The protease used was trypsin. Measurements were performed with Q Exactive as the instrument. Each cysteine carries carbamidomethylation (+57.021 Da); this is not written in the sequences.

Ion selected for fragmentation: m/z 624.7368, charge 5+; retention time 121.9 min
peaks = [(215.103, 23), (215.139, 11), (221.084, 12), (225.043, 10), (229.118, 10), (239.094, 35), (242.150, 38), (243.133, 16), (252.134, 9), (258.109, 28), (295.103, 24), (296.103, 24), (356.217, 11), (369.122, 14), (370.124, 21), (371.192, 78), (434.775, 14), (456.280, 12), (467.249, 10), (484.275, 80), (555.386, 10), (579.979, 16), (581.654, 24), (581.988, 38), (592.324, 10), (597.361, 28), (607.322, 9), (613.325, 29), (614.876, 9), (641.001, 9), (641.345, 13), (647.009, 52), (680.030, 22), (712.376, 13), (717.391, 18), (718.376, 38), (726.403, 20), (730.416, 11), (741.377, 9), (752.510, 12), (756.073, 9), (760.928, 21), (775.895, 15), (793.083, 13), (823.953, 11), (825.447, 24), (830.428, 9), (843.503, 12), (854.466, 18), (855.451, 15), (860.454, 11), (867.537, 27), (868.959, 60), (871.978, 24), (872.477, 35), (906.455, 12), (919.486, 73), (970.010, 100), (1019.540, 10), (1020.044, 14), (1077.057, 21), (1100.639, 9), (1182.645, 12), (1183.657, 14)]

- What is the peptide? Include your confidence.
    IQEIIEQLDVTTSEYEKEKLNERLAK [99%]

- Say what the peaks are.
  730.416: y6
843.503: y7 +L
1100.639: y9 +EK
614.876: y10++ +K
760.928: y12++ +YE
825.447: y13++ +E
868.959: y14++ +S
919.486: y15++ +T
613.325: y15+++
970.010: y16++ +T
647.009: y16+++
1019.540: y17++ +V
680.030: y17+++
1077.057: y18++ +D
718.376: y18+++
756.073: y19+++ +L
242.150: b2 +IQ
371.192: b3 +E
484.275: b4 +I
597.361: b5 +I
726.403: b6 +E
854.466: b7 +Q
860.454: y14-NH3++
467.249: b4-NH3
456.280: a4
215.103: int. DV
215.139: int. EI-CO
229.118: int. LD
243.133: int. EI
258.109: int. QE
356.217: int. EII
1020.044: y17++ iso1